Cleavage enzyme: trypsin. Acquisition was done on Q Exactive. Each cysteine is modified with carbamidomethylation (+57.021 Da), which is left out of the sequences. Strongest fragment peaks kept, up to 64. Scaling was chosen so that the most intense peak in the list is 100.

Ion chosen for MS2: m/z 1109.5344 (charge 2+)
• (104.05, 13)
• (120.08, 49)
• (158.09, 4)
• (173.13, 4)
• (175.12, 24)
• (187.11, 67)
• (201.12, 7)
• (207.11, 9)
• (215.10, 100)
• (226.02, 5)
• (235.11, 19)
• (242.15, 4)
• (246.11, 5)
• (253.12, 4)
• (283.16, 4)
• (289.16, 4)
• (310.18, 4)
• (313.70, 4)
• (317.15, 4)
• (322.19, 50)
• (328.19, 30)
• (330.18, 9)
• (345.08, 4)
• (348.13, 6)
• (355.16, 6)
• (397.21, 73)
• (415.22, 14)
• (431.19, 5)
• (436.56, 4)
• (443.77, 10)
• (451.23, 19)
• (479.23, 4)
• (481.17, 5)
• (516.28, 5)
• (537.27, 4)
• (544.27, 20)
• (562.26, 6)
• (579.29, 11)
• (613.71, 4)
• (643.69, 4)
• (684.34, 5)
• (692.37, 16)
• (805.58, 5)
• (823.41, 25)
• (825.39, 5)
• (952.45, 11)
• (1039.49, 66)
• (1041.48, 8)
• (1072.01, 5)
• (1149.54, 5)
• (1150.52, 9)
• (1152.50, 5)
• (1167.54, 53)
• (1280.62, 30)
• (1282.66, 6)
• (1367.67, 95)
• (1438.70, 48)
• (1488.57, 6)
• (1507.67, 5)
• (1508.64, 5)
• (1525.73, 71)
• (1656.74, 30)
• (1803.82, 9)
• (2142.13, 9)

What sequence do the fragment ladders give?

Since the precursor at m/z 1109.5344 has charge 2+, its neutral mass is 2217.054 Da.

y ladder from the C-terminus, baseline water + proton = 19.018:
y1 175.12: +156.10 = R
y2 322.19: +147.07 = F
y3 451.23: +129.04 = E
y4 579.29: +128.06 = Q
y5 692.37: +113.08 = L/I
y6 823.41: +131.04 = M
y7 952.45: +129.04 = E
y8 1039.49: +87.04 = S
y9 1167.54: +128.05 = Q
y10 1280.62: +113.08 = L/I
y11 1367.67: +87.05 = S
y12 1438.70: +71.03 = A
y13 1525.73: +87.03 = S
y15 1803.82: +278.09 = tentatively D + Y, or F + M, or M + M(+15.99), order unknown
Step from the final y ion to the whole peptide (MH+): 414.24 = an unresolved gap

Take a proton (1.007) as the start and read the b series from the N-terminus:
b2 215.10: +214.09 = tentatively D + V, order unknown
b3 328.19: +113.09 = L/I
b4 415.22: +87.03 = S

Sequence with mass gaps: [gap 214.09]LS[gap 278.09]SASLQSEMLQEFR. Mass does not tell L from I, so L stands for either.

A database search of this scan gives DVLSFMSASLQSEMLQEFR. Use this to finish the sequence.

Gap 214.09 -> DV (214.095)
Gap 278.09 -> FM (278.109)
Its calculated mass is 2217.045 Da, and the precursor gives 2217.054.

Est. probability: 0.99
Assigned peaks:
104.05	imm. M
120.08	imm. F
158.09	y1-17
173.13	internal LS-28
175.12	y1
187.11	a2
201.12	internal LS
207.11	internal SF-28
215.10	b2
235.11	internal SF
242.15	internal LQ
246.11	internal SAS
310.18	b3-18
322.19	y2
328.19	b3
397.21	b4-18
415.22	b4
451.23	y3
544.27	b5-18
562.26	y4-17
579.29	y4
684.34	y11^2
692.37	y5
823.41	y6
952.45	y7
1039.49	y8
1149.54	y9-18
1150.52	y9-17
1167.54	y9
1280.62	y10
1367.67	y11
1438.70	y12
1525.73	y13
1656.74	y14
1803.82	y15